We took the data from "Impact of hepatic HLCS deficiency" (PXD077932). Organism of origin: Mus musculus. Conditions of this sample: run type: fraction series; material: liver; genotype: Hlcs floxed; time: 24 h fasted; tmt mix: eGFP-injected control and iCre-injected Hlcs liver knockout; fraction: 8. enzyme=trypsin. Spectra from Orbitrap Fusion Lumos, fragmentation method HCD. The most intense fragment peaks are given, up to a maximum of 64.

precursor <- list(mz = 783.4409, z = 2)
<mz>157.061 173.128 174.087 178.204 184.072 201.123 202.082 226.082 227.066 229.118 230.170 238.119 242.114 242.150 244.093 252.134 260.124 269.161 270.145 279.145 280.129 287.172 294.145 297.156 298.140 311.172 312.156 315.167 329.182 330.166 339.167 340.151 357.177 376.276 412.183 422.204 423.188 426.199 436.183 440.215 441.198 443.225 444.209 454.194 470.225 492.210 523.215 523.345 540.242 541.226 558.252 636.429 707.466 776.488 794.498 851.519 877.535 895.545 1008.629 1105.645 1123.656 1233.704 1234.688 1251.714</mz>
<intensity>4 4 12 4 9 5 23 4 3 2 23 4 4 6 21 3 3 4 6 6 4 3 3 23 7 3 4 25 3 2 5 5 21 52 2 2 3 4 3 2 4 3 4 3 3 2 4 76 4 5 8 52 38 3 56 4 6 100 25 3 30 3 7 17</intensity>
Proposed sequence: NSIQDITSALFK(+229.16) 99%
Formula: C67[13C]4H117N16[15N]O22
Calculated monoisotopic mass: 1564.8664 Da
Mass error: +0.6 ppm
Cleavages seen: 10 of 11
Observed mass: 1564.867 Da
Order not shown by the fragments: N1-S2
Assigned peaks: 376.276 y1 | 523.345 y2 | 636.429 y3 | 707.466 y4 | 794.498 y5 | 895.545 y6 | 1008.629 y7 | 1123.656 y8 | 1251.714 y9 | 202.082 b2 | 315.167 b3 | 443.225 b4 | 558.252 b5 | 776.488 y5-H2O | 877.535 y6-H2O | 1105.645 y8-H2O | 1233.704 y9-H2O | 1234.688 y9-NH3 | 184.072 b2-H2O | 297.156 b3-H2O | 298.140 b3-NH3 | 426.199 b4-NH3 | 540.242 b5-H2O | 541.226 b5-NH3 | 174.087 a2 | 287.172 a3 | 173.128 SI-CO internal | 201.123 SI internal | 229.118 DI internal | 242.114 TSA-H2O internal | 242.150 IQ internal | 244.093 QD internal | 260.124 TSA internal | 311.172 SIQ-H2O internal | 312.156 DIT-H2O internal | 329.182 SIQ internal | 330.166 DIT internal | 357.177 IQD internal | 444.209 SIQD internal | 230.170 whole tag